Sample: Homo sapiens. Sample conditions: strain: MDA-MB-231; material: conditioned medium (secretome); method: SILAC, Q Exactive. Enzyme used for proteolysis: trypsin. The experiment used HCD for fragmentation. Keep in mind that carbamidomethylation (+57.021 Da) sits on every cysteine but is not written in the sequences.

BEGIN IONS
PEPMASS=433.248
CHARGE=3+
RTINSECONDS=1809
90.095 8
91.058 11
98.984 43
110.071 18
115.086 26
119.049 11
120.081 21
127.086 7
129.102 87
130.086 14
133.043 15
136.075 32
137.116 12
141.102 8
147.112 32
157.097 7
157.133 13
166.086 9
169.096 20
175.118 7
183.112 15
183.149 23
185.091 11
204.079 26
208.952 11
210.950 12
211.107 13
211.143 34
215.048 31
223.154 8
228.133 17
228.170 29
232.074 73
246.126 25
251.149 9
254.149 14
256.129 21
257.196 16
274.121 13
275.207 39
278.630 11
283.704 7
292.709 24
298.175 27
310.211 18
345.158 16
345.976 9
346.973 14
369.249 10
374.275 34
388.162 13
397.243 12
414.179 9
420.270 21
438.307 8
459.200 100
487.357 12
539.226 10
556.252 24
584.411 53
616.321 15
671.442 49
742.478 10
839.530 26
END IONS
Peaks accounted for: 129.102 y1-H2O; 130.086 y1-NH3; 133.043 Imm-C(cam); 141.102 int PA-CO; 147.112 y1; 157.097 int SP-CO; 169.096 int PA; 183.149 int PI-CO; 185.091 int SP; 204.079 a2; 211.143 int PI; 228.133 int LN; 228.170 int VK; 232.074 b2; 246.126 int CL-CO; 256.129 int PAS; 257.196 y2-H2O; 274.121 int CL; 275.207 y2; 292.709 y5++; 298.175 int SPI; 310.211 int PIV; 345.158 b3; 374.275 y3; 388.162 int CLN; 397.243 int SPIV; 420.270 y8++; 438.307 int PIVK; 459.200 b4; 487.357 y4; 539.226 b5-NH3; 556.252 b5; 584.411 y5; 671.442 y6; 742.478 y7; 839.530 y8
Match: ACLNPASPIVKK, probability 0.99
Calculated monoisotopic mass: 1296.7224 Da | Intensity explained: 70% | Bond coverage: 10 of 11 | Source protein: Growth-regulated alpha protein (CXCL1, P09341) | Protein positions: 84-95 | Protein's organism: Homo sapiens | Residues the ladder does not order: A1-C2